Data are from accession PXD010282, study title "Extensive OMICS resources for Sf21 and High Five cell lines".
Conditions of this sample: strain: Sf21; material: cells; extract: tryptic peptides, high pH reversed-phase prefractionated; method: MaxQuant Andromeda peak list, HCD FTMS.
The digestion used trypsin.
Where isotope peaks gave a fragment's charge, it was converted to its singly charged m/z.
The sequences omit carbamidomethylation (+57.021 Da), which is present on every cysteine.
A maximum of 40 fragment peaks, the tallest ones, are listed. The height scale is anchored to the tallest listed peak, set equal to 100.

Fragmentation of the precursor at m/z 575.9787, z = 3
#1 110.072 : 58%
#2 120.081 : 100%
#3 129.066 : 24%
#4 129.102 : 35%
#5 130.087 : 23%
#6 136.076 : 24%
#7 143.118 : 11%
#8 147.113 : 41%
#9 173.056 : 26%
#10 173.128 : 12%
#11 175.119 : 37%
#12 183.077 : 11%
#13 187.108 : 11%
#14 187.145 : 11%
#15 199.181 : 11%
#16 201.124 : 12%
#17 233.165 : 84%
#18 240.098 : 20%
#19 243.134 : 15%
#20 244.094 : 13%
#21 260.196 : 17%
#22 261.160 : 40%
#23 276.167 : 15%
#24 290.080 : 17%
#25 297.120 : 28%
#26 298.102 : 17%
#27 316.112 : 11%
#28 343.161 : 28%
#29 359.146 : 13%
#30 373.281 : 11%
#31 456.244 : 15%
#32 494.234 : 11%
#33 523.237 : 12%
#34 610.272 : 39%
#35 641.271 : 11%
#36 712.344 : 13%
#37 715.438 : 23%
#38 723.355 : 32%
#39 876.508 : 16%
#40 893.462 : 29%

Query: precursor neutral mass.
1724.914 Da, found by subtracting 1.00728 from the m/z and multiplying the difference by 3.

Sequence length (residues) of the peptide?
The peptide is 16 residues long.

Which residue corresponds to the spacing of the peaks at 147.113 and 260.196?
The residue matching the gap of 113.083 is leucine or isoleucine (L/I), residue mass 113.084.

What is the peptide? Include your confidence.
DGALHM(+15.99)VGTLNDILIK (99%)

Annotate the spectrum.
110.07 -> imm H; 147.11 -> y1+; 129.10 -> y1-H2O+; 343.16 -> int. LND; 173.06 -> b2+; 130.09 -> y1-NH3+; 715.44 -> y6+; 260.20 -> y2+; 456.24 -> int. LNDI; 244.09 -> b3+; 373.28 -> y3+; 494.23 -> b5+; 641.27 -> b6+; 187.15 -> y3++

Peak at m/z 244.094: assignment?
m/z 244.094 corresponds to b3+, i.e. the first 3 residues (DGA), charge 1+.

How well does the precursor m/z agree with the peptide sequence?
Against the calculated m/z of 575.9783, the error is +0.7 ppm.

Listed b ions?
b2, b3, b5 and b6.

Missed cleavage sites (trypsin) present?
There are none.